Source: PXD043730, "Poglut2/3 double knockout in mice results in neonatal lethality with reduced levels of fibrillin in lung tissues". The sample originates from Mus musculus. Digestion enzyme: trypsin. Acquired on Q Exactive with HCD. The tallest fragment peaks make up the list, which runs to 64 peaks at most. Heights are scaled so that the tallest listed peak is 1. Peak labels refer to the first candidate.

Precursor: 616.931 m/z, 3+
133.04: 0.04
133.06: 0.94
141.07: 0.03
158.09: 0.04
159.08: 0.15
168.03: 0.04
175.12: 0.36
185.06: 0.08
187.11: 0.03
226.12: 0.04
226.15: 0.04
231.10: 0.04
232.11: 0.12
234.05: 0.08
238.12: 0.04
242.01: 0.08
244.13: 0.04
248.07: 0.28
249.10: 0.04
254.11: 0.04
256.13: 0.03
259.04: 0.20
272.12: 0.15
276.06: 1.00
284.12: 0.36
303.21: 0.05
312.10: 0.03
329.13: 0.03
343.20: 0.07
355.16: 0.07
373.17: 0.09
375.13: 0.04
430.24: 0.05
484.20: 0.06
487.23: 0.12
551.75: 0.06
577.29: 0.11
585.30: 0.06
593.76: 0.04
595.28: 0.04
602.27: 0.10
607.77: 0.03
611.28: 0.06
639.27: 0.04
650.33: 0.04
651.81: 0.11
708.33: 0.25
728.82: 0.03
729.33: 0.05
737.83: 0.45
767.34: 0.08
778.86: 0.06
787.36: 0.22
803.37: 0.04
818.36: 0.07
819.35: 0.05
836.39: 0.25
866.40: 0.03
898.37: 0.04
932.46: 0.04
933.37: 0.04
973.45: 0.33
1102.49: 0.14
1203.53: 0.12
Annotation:
mz,ion
175.12,y1 +R
303.21,y2 +K
577.29,y4 +C[+57.0215]N
708.33,y5 +M
836.39,y6 +Q
973.45,y7 +H
487.23,y7²⁺
1102.49,y8 +E
551.75,y8²⁺
1203.53,y9 +T
602.27,y9²⁺
651.81,y10²⁺ +V
737.83,y12²⁺ +GD
787.36,y13²⁺ +V
276.06,b2 +DC[+57.0215]
375.13,b3 +V
158.09,y1-NH3
819.35,y6-NH3
593.76,y9-NH3²⁺
728.82,y12-H2O²⁺
729.33,y12-NH3²⁺
778.86,y13-NH3²⁺
248.07,a2
231.10,int. TE
272.12,int. VGD
373.17,int. GDVT
133.04,imm. C(cam)
Call: DC[+57.0215]VGDVTEHQMC[+57.0215]NKR
Certainty: confident, 99%
Modifications: carbamidomethylation on C2 and carbamidomethylation on C12
Elemental formula: C71H117N25O27S3
Monoisotopic mass: 1847.7713 Da
Matched intensity: 58%
From protein: Thrombospondin-2 (Thbs2, Q03350)
Location: 532-546
Residues the ladder does not order: D1-C2, G4-D5, C12-N13